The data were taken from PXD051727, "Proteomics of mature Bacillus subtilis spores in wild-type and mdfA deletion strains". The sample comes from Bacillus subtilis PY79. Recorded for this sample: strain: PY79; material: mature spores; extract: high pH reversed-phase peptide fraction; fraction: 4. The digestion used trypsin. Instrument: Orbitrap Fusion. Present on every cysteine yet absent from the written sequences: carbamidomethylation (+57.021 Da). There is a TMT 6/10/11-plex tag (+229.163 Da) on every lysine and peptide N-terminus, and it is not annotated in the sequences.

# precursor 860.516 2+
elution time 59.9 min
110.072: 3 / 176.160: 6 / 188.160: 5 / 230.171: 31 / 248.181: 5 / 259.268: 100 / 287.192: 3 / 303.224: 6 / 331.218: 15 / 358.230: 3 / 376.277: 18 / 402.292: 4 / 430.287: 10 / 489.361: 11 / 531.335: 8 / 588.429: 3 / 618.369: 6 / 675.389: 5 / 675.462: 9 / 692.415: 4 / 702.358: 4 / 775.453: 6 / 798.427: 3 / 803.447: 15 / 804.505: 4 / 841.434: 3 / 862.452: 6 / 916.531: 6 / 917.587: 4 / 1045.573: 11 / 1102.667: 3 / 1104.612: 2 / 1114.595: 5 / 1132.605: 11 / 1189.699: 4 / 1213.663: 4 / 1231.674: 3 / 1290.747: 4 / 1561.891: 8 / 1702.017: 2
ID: TVTSGQLESVIK
Probability: 0.99
Modifications: only the fixed ones | Molecular formula: C70[13C]8H136N16[15N]2O24 | Backbone bonds with an ion: 11 of 11 | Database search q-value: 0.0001 | Source protein: Phenylalanine--tRNA ligase beta subunit (pheT, P17922) | Residues: 726-737 | Residues the ladder does not order: none
Marked peaks:
- tag ion, 230.171
- a1, 303.224
- b1, 331.218
- y1, 376.277
- a2, 402.292
- b2, 430.287
- y2, 489.361
- b3, 531.335
- y3, 588.429
- b4, 618.369
- b5, 675.389
- y4, 675.462
- a6, 775.453
- b6, 803.447
- y5, 804.505
- b7, 916.531
- y6, 917.587
- b8, 1045.573
- y8, 1102.667
- a9, 1104.612
- b9-H2O, 1114.595
- b9, 1132.605
- y9, 1189.699
- b10-H2O, 1213.663
- b10, 1231.674
- y10, 1290.747